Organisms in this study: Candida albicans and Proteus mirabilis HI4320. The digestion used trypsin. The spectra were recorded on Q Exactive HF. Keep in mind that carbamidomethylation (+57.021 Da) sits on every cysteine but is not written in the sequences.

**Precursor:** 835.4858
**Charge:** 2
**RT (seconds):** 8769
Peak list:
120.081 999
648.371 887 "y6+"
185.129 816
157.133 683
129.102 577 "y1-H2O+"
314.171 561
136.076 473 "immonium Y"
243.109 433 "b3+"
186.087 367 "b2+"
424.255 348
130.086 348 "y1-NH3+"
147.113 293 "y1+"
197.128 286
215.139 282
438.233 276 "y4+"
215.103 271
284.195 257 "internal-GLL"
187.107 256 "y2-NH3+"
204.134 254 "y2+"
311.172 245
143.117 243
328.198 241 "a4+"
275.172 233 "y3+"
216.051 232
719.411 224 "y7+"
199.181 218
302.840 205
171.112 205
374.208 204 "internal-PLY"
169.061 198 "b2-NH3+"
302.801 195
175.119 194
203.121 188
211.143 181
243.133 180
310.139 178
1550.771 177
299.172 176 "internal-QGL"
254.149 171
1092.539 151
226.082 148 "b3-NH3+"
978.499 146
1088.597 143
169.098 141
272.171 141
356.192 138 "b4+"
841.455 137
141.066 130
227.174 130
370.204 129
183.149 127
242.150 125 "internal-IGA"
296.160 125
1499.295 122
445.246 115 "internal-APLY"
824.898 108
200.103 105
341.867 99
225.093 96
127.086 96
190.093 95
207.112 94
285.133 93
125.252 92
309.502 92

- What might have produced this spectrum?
  GQGLLIGAQLAPLYAGK (secure, 99%)